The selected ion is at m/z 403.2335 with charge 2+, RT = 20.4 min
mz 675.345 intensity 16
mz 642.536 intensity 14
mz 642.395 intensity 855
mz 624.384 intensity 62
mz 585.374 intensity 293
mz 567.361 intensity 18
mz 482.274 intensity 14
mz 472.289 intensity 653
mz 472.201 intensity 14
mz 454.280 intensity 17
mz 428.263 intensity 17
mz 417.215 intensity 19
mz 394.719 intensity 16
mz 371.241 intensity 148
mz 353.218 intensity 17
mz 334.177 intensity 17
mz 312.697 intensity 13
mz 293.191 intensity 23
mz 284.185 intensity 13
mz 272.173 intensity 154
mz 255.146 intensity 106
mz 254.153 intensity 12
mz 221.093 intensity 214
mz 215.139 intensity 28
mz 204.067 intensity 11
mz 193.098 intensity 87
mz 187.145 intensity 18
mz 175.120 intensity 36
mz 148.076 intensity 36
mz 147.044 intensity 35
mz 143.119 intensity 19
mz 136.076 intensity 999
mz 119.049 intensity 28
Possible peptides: {"YGLTVPR": 0.99}
Modified residues: none | Elemental formula: C37H60N10O10 | Monoisotopic mass: 804.4494 Da | Mass error: +3.8 ppm | Matched intensity: 94% | Precursor neutral mass: 804.452 Da
Fragment ions: 136.076 = immonium Y; 175.120 = y1; 187.145 = int. LT-CO; 193.098 = a2; 215.139 = int. LT; 221.093 = b2; 255.146 = y2-NH3; 272.173 = y2; 284.185 = y5-H2O++; 293.191 = y5++; 312.697 = y6-H2O++; 334.177 = b3; 371.241 = y3; 394.719 = prec-NH3++; 417.215 = b4-H2O; 454.280 = y4-H2O; 472.289 = y4; 567.361 = y5-H2O; 585.374 = y5; 624.384 = y6-H2O; 642.395 = y6

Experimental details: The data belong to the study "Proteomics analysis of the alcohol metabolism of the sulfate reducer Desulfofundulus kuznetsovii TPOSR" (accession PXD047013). The analysed material came from Desulfofundulus sp. TPOSR. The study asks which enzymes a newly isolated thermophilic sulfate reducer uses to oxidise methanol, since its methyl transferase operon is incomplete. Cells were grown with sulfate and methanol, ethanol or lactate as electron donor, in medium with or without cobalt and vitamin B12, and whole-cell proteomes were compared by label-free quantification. Recorded for this sample: strain: TPOSR (DSM 110707); genome: GCF_011393055.1; material: cells; treatment: lactate (20 mM) as electron donor; time: mid-exponential phase. The protein sample was treated with trypsin for digestion. Acquisition details: instrument Orbitrap Exploris 480, fragmentation HCD.